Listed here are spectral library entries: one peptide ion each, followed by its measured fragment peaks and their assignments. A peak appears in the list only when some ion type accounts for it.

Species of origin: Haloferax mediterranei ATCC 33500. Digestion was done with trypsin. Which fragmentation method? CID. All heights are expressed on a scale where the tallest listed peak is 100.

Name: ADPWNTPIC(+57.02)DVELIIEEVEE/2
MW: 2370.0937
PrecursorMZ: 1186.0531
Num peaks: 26
70.064 15 P immonium
74.060 18 T immonium
86.095 53 L/I immonium
102.054 48 E immonium
259.089 68 y2-H2O+
277.100 20 y2+
372.175 48 internal-IEE
376.167 35 y3+
471.244 42 internal-IEEV
485.260 12 internal-IIEE
487.203 52 y4-H2O+
505.215 28 y4+
584.244 37 b5+
634.256 55 y5+
667.278 20 b6-H2O+
685.293 100 b6+
747.338 62 y6+
860.425 30 y7+
895.424 40 b8+
1055.452 14 b9+
1398.606 37 b12+
1511.678 31 b13+
1512.671 33 b13+ iso1
1607.737 26 b14-NH3+
1624.756 31 b14+
1686.795 38 y14+
Confidence: confident